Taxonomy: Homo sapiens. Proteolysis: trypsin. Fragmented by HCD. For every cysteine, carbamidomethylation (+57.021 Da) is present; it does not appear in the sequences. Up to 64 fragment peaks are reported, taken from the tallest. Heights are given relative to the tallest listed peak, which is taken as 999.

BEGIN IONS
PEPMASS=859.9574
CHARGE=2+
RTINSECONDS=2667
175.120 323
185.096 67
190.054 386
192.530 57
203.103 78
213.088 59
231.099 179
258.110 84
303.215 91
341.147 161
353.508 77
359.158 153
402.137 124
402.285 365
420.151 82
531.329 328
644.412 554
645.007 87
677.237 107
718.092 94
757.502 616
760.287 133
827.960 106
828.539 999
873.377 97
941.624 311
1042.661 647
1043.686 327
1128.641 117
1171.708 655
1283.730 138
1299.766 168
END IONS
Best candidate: (ac)-M(ox)TEQETLALLEVKR (confident, 99%)
PTMs: acetylation on the N-terminus and oxidation on M1
Calculated monoisotopic mass: 1717.8920 Da
Precursor mass error: +4.8 ppm
Intensity explained: 88%
Taxon: Homo sapiens
Observed mass: 1717.900 Da
Annotated peaks: 175.120 = y1; 303.215 = y2; 402.285 = y3; 531.329 = y4; 644.412 = y5; 757.502 = y6; 828.539 = y7; 941.624 = y8; 1042.661 = y9; 1171.708 = y10; 1299.766 = y11; 190.054 = b1; 420.151 = b3; 677.237 = b5; 402.137 = b3-H2O; 760.287 = b6-H2O; 873.377 = b7-H2O; 827.960 = p-CH4SO²⁺; 203.103 = internal-TE-CO; 213.088 = internal-TE-H2O; 231.099 = internal-TE; 258.110 = internal-EQ; 341.147 = internal-TEQ-H2O; 359.158 = internal-TEQ